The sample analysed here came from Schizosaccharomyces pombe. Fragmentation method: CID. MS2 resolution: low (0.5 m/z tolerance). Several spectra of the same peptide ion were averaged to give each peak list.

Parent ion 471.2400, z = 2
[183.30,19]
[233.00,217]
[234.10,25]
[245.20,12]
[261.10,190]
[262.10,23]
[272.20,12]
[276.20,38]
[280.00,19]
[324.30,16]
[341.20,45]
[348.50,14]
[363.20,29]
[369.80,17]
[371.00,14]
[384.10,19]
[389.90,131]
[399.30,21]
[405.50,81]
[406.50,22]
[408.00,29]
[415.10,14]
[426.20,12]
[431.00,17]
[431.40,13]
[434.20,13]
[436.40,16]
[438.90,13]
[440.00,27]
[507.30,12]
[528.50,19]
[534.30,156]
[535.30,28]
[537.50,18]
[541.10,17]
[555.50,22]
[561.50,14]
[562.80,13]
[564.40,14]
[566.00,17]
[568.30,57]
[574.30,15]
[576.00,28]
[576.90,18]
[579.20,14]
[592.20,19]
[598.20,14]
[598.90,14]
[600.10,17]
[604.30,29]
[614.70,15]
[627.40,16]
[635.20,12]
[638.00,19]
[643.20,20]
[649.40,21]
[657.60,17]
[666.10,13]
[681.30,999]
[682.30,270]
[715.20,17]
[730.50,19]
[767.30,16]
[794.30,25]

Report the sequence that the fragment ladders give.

Given a precursor m/z of 471.2400 and a charge of 2+, the neutral mass equals 940.465 Da.

y series read C-terminus first; origin at water plus a proton (19.018):
y2 276.20: +257.18 = tentatively A + W, or E + K/Q, or R + T, order unknown
y3 405.50: +129.30 = E
y4 534.30: +128.80 = E
y5 681.30: +147.00 = F
y6 794.30: +113.00 = L/I
Last y ion to MH+: 147.17 = F

Reading, N- to C-terminus: FLFEE{257.18} (unresolved stretches are given as masses). Any L could be I.

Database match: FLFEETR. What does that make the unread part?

TR accounts for the 257.18 gap (calc. 257.149).
Peptide mass: 940.465 Da (calculated).

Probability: 99%
Peak identities: 276.20 y(2) | 405.50 y(3) | 534.30 y(4) | 681.30 y(5) | 341.20 y(5)++ | 794.30 y(6) | 261.10 b(2) | 233.00 a(2) | 406.50 y(3) 13C | 535.30 y(4) 13C | 682.30 y(5) 13C